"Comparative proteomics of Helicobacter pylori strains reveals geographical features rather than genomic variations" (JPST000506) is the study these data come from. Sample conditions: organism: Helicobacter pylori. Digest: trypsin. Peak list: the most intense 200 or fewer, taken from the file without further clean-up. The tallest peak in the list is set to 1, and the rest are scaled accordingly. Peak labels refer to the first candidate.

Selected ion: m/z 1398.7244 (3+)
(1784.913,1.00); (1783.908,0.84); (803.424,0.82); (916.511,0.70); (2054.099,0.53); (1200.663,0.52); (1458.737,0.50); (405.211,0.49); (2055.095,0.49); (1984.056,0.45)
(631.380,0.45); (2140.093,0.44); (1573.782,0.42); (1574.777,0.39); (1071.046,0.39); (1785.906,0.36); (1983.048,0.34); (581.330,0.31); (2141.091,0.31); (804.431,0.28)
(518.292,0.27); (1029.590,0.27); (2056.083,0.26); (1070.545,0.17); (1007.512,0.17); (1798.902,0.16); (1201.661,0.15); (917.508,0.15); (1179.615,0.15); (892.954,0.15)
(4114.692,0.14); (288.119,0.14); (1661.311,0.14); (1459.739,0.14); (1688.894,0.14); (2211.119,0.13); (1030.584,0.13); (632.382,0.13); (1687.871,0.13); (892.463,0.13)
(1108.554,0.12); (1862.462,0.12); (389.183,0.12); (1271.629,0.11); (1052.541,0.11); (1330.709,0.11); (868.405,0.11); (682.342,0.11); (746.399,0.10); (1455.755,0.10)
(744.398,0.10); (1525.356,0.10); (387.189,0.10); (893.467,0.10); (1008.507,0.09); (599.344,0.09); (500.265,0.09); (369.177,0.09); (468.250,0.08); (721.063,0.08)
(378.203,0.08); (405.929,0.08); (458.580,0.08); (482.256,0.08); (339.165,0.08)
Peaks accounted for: y3 +ETR (405.21); y4 +I (518.29); y5 +L (631.38); y6 +D (746.40); y7 +G (803.42); y8 +L (916.51); y9 +I (1029.59); y11 +GN (1200.66); y13 +EE (1458.74); y14 +D (1573.78); y16 +PI (1783.91); y16++ (892.46); y20 (2140.09); y20++ (1070.55); y21 +A (2211.12); b6 (599.34); b18 (1983.05); b19 +A (2054.10); b5-H2O (468.25); b6-H2O (581.33); b7-H2O (744.40); internal GET (288.12); internal TIY (378.20); internal VGET (387.19); y5 iso1 (632.38); y7 iso1 (804.43); y8 iso1 (917.51); y20++ iso1 (1071.05); y11 iso1 (1201.66); y13 iso1 (1459.74); y14 iso1 (1574.78); y16 iso1 (1784.91); y16 iso2 (1785.91); b18 iso1 (1984.06); b19 iso1 (2055.10); b19 iso2 (2056.08); y20 iso1 (2141.09)
Putative peptide: VVGETIYLTAIQEDSHIIAPASTPIDEEGNILGDLIETR at M+1 90%
Mods: none
Chemical formula: C184H298N46O65
Explained intensity: 80%
Bonds covered: 14 of 38
Observed mass: 4193.151 Da (M+1 peak)